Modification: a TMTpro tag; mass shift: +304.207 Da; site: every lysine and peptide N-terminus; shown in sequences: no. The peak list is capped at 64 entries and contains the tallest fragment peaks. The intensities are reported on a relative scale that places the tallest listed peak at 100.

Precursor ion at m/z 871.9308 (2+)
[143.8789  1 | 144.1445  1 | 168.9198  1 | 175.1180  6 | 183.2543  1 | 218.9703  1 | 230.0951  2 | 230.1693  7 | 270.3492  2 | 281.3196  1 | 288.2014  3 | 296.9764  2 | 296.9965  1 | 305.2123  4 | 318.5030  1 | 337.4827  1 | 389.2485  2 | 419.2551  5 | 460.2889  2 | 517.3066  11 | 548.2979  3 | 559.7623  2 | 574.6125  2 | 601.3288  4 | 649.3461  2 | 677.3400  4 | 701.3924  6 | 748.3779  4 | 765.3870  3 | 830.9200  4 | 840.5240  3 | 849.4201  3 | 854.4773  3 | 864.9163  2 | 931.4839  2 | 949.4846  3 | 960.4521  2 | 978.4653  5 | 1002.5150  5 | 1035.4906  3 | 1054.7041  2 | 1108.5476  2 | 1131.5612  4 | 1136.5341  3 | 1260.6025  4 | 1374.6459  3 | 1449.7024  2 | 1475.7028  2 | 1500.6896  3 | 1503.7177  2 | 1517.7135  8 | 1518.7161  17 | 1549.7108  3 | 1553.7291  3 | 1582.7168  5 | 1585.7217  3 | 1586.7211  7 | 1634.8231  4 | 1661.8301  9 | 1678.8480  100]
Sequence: NEEATEGTM(+15.99)ATLR (99%)
Elemental formula: C64[13C]7H120N18[15N]2O28S | Precursor mass error: -0.4 ppm | Intensity explained: 24% | Backbone bonds with an ion: 12 of 12 | Source protein: Obscurin (Obscn, A2AAJ9) | Protein positions: 4051-4063 | Organism: Mus musculus | Residues the ladder does not order: none
Assigned peaks: 175.1180 (y1), 288.2014 (y2), 305.2123 (cleaved tag), 389.2485 (y3), 419.2551 (b1), 460.2889 (y4), 548.2979 (b2), 649.3461 (a3), 677.3400 (b3), 701.3924 (y7-64), 748.3779 (b4), 765.3870 (y7), 849.4201 (b5), 931.4839 (y9-64), 960.4521 (b6-18), 978.4653 (b6), 1002.5150 (y10-64), 1035.4906 (b7), 1131.5612 (y11-64), 1136.5341 (b8), 1260.6025 (y12-64)

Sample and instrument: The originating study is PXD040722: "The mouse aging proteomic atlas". Taxon: Mus musculus. Sample details: strain: C57BL/6J; genotype: wild type; mixed in run: ages 6, 15, 24 and 30 months. Digestion protease: trypsin. Tandem mass spectra were obtained on Orbitrap Fusion Lumos.